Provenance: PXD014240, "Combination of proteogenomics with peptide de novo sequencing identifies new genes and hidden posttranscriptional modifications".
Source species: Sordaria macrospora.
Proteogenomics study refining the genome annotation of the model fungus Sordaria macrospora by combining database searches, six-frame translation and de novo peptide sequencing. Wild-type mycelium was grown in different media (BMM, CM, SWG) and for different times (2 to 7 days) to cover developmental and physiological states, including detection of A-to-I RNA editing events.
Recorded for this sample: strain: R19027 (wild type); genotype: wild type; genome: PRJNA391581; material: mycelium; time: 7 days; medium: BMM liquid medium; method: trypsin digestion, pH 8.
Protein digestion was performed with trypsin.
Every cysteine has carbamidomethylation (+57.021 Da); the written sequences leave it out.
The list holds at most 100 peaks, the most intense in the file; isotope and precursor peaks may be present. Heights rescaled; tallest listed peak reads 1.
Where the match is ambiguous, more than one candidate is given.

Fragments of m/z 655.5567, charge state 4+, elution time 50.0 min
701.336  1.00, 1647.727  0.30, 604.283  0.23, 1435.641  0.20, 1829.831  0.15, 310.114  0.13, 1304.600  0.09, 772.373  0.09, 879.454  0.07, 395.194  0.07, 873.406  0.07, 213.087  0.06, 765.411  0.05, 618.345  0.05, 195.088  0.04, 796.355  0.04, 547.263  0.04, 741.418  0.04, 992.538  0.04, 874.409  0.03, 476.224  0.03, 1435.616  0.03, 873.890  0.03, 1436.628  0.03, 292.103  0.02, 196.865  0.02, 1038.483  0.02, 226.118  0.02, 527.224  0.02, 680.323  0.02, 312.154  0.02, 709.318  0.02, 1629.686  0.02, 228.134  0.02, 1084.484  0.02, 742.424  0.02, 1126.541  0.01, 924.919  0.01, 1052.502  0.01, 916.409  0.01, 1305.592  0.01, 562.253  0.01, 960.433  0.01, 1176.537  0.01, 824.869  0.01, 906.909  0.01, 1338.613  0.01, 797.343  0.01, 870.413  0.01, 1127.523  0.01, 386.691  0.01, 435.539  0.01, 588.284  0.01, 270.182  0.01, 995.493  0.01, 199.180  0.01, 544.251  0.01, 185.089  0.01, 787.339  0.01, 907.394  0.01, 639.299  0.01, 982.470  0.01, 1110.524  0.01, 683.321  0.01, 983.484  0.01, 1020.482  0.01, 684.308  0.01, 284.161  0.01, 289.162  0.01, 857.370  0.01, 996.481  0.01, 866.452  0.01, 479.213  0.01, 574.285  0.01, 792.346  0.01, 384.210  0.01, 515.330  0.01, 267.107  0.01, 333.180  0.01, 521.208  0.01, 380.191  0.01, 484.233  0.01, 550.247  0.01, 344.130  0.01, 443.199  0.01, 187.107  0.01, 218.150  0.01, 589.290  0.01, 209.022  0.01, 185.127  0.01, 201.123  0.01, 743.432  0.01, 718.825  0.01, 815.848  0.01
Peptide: HGDPNKFELHEMPDVTAPGAWDR (confidence 99%)
Modifications: none | Monoisotopic mass: 2618.1972 Da | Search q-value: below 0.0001 | Source protein: NAD-dependent epimerase/dehydratase domain-containing protein (SMACR_06898, A0A8S8ZZ93) | Residues: 76-98 | Precursor neutral mass: 2618.198 Da | Residues the ladder does not order: H1-G2, P4-N5, K6-H10, P13-D14, W21-R23
Assigned peaks:
476.224	y3
547.263	y4
604.283	y5
701.336	y6
772.373	y7
386.691	y7²⁺
195.088	b2
310.114	b3
521.208	b5
588.284	b10²⁺
1304.600	b11
435.539	b11³⁺
1435.641	b12
479.213	b12³⁺
1647.727	b14
873.890	b15²⁺
683.321	y6-H2O
684.308	y6-NH3
292.103	b3-H2O
1020.482	b9-H2O
709.318	b12-H2O²⁺
815.848	b14-NH3²⁺
1829.831	b16-H2O
201.123	int VT
213.087	int DP
226.118	int APG
267.107	int HE
312.154	int PDV
380.191	int ELH
443.199	int MPDV
527.224	int PGAWD
1305.592	b11 13C